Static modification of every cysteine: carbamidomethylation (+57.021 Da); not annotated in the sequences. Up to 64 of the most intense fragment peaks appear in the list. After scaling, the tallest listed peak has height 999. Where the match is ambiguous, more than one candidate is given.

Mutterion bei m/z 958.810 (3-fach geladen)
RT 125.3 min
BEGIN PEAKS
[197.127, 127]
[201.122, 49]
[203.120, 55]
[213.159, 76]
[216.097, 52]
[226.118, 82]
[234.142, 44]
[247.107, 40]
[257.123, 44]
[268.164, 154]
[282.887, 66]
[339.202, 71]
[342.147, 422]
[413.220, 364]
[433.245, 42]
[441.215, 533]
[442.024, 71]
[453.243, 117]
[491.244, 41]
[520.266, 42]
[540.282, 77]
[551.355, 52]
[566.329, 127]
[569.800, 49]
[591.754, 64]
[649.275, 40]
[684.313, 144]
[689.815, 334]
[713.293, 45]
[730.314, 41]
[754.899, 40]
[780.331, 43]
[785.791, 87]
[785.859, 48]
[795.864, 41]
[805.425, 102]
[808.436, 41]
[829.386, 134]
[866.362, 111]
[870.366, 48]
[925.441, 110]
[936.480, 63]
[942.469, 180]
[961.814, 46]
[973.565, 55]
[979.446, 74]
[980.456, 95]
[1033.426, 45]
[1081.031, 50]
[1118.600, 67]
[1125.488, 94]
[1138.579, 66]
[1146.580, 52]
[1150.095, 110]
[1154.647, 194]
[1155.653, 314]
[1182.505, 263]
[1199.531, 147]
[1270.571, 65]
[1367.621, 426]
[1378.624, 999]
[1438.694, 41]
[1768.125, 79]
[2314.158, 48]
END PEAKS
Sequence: VIMNENQIPVAANLPAGYLSCQEGASK (0.90)
Elemental formula: C123H200N34O41S2 | Share of listed intensity explained: 41% | Bond coverage: 11 of 26 | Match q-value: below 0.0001 | From protein: Dedicator of cytokinesis 9 (DOCK9, A0A671W2J5) | Location: 766-792 | Neutral mass: 2873.408 Da | Residues the ladder does not order: V1-I2, M3-Q7, P9-V10, A11-L14, G17-Y18, S20-Q22, E23-A25, S26-K27
Matched peaks: 213.16 [b2], 216.10 [GAS internal], 226.12 [PAG internal], 234.14 [y2], 257.12 [AAN internal], 268.16 [PVA internal], 339.20 [QIP internal], 441.22 [b4-NH3], 453.24 [NQIP internal], 491.24 [y5], 566.33 [PVAANL internal], 591.75 [y11-NH3^2+], 684.31 [y13^2+], 829.39 [b7], 866.36 [y8], 925.44 [b8-NH3], 942.47 [b8], 979.45 [y9], 1125.49 [y10-NH3], 1138.58 [b10], 1182.51 [y11-NH3], 1199.53 [y11], 1270.57 [y12], 1367.62 [y13]

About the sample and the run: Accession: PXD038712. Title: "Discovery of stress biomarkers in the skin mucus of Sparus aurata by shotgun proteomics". Species of origin: Sparus aurata. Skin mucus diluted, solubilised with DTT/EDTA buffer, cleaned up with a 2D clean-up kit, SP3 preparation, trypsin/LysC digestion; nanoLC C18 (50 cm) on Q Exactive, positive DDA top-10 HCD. Experimental condition: material: skin mucus; treatment: repeated net-handling. Proteins were cut into peptides with trypsin. Tandem mass spectra were obtained on Q Exactive.